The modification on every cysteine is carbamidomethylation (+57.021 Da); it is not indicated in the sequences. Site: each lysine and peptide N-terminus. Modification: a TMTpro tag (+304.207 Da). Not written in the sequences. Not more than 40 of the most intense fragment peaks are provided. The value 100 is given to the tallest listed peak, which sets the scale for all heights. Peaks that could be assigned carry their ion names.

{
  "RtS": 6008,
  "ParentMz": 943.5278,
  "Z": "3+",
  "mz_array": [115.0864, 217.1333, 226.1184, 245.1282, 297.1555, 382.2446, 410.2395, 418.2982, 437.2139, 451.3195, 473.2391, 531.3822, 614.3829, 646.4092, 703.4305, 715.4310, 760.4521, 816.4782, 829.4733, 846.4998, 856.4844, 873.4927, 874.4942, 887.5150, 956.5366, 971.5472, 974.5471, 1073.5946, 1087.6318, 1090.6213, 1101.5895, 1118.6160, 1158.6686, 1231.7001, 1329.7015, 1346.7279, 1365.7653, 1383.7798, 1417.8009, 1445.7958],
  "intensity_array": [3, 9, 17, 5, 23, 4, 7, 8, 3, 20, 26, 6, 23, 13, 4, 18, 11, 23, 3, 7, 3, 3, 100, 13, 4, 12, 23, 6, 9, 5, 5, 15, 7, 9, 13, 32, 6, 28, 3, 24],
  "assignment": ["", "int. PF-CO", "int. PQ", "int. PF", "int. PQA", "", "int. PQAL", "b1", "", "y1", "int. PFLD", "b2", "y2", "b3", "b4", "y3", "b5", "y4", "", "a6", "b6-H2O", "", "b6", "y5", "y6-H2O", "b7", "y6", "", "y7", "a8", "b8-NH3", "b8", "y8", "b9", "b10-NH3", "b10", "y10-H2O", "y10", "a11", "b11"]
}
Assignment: ILDGGNPFLDVPQALSATTYK, 0.99
Modifications: only the fixed ones; Intensity explained: 96%; Backbone bonds with an ion: 19 of 20; From protein: Pleckstrin and Sec7 domain containing 2 (Psd2, A0ABK0L6K1); Residues: 555-575; Measured neutral mass: 2827.562 Da

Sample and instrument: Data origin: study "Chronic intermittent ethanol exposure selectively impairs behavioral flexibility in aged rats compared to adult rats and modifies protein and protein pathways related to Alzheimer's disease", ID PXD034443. The sample was sourced from Rattus norvegicus. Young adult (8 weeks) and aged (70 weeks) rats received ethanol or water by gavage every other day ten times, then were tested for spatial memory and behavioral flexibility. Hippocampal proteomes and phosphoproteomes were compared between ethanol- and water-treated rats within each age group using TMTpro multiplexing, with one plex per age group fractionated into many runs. The sample was digested using trypsin. Acquired on Q Exactive HF.